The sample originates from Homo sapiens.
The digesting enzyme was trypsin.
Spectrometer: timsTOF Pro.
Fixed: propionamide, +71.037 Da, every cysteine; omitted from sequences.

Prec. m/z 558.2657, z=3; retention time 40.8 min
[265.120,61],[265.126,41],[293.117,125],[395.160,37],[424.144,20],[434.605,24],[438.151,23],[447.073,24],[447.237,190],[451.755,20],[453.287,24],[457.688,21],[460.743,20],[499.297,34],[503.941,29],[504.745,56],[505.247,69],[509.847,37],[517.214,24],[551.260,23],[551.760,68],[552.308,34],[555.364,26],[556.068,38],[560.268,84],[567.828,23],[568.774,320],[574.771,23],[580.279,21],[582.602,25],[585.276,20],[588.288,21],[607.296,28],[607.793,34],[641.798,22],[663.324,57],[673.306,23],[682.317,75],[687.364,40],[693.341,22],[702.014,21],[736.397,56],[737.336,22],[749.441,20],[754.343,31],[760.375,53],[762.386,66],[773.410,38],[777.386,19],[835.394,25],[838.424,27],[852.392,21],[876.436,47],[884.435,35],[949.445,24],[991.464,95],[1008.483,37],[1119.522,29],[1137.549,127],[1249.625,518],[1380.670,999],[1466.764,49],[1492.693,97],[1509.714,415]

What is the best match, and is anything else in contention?
YEMLQDNVEGYRR (99%)

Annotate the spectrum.
- y11, 1380.670
- y10, 1249.625
- y12, 1509.714
- y9 2+, 568.774
- y7 2+, 447.237
- b2, 293.117
- y12-NH3, 1492.693
- y8-NH3, 991.464
- y9-NH3 2+, 560.268
- y11-NH3 2+, 682.317
- y8 2+ iso1, 505.247
- y6-NH3, 762.386
- a2, 265.120
- y5-NH3, 663.324
- y8 2+, 504.745
- y7-NH3, 876.436
- y8, 1008.483
- y9-NH3, 1119.522

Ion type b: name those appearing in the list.
b2.

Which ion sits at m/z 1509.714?
m/z 1509.714 is due to y12, that is, the last 12 residues (EMLQDNVEGYRR), charge 1+.

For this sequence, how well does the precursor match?
Computed m/z 558.2631, giving +4.6 ppm error.